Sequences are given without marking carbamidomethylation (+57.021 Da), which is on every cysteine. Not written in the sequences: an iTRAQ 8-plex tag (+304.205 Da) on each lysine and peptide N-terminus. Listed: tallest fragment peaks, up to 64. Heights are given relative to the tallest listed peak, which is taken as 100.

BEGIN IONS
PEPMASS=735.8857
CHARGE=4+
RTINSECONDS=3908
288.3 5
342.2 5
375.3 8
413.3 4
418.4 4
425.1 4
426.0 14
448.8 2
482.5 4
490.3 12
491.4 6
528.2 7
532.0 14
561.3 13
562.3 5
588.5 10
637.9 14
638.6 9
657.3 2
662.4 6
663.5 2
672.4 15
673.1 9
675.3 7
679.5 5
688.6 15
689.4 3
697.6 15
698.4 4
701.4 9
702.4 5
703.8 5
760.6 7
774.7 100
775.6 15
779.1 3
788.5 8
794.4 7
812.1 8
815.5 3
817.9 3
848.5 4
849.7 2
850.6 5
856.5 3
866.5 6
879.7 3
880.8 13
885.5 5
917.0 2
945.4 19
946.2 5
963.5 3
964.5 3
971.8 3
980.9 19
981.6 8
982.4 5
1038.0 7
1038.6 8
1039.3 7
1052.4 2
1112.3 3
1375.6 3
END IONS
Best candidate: LKPDIVCIPDEADM(ox)GTADSLR
Estimated confidence: near certain
PTMs: oxidation on M14
Formula: C111[13C]14H210N32[15N]2O42S2
Calculated monoisotopic mass: 2939.5194 Da
Explained intensity: 62%
Bonds covered: 15 of 20
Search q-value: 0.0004
Peak annotations: 288.3 = y2 | 375.3 = y3 | 418.4 = b1 | 426.0 = b2++ | 490.3 = y4 | 532.0 = b4++ | 561.3 = y5 | 562.3 = y5 M+1 | 588.5 = b5++ | 637.9 = b6++ | 662.4 = y6 | 663.5 = y6 M+1 | 688.6 = y13-H2O++ | 697.6 = y13++ | 701.4 = y7-H2O | 774.7 = b8++ | 848.5 = y8-H2O | 850.6 = b2 | 866.5 = y8 | 880.8 = b10++ | 945.4 = b11++ | 963.5 = y9-H2O | 980.9 = b12++ | 981.6 = y9 | 982.4 = y9 M+1 | 1052.4 = y10

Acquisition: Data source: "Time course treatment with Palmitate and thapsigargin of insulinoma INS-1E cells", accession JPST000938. The analysed material came from Rattus rattus. Protease for the digest: trypsin. Instrument: LTQ Orbitrap Velos; fragmentation: CID. Fragment masses are of low resolution, good to about 0.5 m/z.